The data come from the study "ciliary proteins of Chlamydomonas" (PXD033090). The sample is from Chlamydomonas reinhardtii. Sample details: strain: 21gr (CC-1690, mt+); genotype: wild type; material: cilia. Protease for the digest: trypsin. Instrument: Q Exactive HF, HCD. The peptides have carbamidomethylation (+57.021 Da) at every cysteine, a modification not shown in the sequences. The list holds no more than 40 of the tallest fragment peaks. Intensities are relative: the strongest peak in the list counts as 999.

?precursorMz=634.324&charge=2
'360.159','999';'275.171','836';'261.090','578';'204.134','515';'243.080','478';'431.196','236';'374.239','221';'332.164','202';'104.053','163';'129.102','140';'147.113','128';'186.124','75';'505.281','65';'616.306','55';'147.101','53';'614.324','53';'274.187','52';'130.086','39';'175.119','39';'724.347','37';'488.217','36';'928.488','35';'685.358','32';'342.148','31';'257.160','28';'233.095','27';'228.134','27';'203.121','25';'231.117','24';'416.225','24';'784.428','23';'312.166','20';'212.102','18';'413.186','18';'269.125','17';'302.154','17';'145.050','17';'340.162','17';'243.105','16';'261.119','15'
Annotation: {"614.324": "y6", "175.119": "y1", "928.488": "y10", "685.358": "y7", "416.225": "y4", "784.428": "y8", "312.166": "a5", "212.102": "b3", "269.125": "b4", "340.162": "b5"}
Peptide matches:
1. PGGGAGSVAPTPSGR (90%)
Modified residues: none | Calculated mass: 1266.6317 Da | Cleavages seen: 8 of 14 | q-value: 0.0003 | Organism: Chlamydomonas reinhardtii | Precursor neutral mass: 1266.633 Da | Order not shown by the fragments: P1-G3, G6-S7, P10-T11, P12-G14